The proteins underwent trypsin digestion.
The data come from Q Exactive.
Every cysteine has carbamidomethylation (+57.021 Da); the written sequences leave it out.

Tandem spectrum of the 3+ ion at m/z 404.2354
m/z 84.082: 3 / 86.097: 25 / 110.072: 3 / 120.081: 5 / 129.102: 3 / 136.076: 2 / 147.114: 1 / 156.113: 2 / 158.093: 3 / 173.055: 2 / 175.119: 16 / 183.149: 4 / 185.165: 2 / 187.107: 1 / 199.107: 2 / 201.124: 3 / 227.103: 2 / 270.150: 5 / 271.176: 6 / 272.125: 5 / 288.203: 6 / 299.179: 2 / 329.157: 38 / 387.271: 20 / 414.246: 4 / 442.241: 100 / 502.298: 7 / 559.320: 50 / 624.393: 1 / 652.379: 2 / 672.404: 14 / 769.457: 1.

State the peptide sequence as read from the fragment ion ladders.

Precursor m/z 404.2354, charge 3+, neutral mass 1209.684 Da.

Reading the y ions from the C-terminus, with water plus a proton (19.018) as the start:
y1 175.119: +156.101 = R
y2 288.203: +113.084 = L/I
y3 387.271: +99.068 = V
y4 502.298: +115.027 = D
y5 559.320: +57.022 = G
y6 672.404: +113.084 = L/I
y7 769.457: +97.053 = P
MH+ minus the last y ion: 441.23 = a gap, not read here

For the b series, read from the N-terminus and start from a proton (1.007):
b? 329.157: +328.150 = a gap, not read here
b? 442.241: +113.084 = L/I
b? 652.379: +210.138 = a gap (could be L/I + P, in either order)

That gives [328.150 Da]LPLGDVLR; these steps do not settle the rest. Each L may be isoleucine.

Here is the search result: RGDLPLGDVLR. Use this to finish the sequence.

The gap of 328.150 is RGD, calculated 328.150.
Total: 1209.683 Da calculated, 1209.684 Da from the precursor.

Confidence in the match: 99%
Fragment ions:
* 175.12 = y1
* 288.20 = y2
* 387.27 = y3
* 502.30 = y4
* 559.32 = y5
* 672.40 = y6
* 769.46 = y7
* 329.16 = b3
* 442.24 = b4
* 270.15 = b5++
* 652.38 = b6
* 158.09 = y1-NH3
* 271.18 = y2-NH3
* 414.25 = a4
* 173.06 = internal GD
* 272.13 = internal GDV
* 86.10 = immonium L/I